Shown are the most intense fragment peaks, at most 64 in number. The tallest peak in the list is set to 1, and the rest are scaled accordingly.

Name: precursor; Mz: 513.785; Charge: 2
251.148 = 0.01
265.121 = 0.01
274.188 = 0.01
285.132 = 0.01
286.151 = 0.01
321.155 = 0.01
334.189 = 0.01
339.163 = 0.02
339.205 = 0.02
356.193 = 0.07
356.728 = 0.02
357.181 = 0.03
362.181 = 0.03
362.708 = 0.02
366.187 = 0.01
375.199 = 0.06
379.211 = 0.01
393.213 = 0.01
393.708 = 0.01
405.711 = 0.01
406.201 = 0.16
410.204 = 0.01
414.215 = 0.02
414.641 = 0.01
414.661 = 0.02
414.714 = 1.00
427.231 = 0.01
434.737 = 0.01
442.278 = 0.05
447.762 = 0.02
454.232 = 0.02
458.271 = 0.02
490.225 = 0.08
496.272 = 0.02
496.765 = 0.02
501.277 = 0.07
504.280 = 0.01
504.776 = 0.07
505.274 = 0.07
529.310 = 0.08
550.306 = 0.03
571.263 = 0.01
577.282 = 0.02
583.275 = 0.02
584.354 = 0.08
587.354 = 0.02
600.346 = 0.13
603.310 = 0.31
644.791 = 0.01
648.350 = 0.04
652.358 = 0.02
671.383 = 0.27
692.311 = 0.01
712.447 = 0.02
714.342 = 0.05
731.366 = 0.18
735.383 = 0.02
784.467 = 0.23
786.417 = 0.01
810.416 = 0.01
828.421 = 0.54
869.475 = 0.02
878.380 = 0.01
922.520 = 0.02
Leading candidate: NQLAASGPLR
Assignment confidence: good
Modified residues: none
Formula: C43H75N15O14
Calculated monoisotopic mass: 1025.5618 Da
Bonds covered: 5 of 9
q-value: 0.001
Protein match: DAGKc domain-containing protein (MXAN_7193, Q1CWB7)
Observed mass: 1025.555 Da
Order not fixed by the main ion series: N1-Q2, G7-R10
Assignments: 671.383 = y7, 784.467 = y8, 600.346 = y6, 529.310 = y5, 356.193 = b3, 505.274 = p-NH3++, 442.278 = y4, 447.762 = y9-H2O++, 339.163 = b3-NH3, 427.231 = b4, 410.204 = b4-NH3
Another precursor seems to contribute: VVPQIDEAR (2+, m/z 513.78): 375.199 = y3, 490.225 = y4, 603.310 = y5, 731.366 = y6, 828.421 = y7

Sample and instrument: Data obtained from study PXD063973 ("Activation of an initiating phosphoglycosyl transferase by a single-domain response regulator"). Derived from Myxococcus xanthus DK 1622. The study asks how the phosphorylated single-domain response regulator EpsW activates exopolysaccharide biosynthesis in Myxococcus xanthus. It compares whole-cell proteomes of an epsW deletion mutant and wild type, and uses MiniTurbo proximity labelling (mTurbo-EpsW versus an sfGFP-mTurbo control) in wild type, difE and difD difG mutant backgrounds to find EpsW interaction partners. Sample details: strain: DK1622 background; material: cells. Protein digestion was performed with trypsin. The peptide ions were fragmented by HCD; the mass spectrometer was Orbitrap Exploris 480.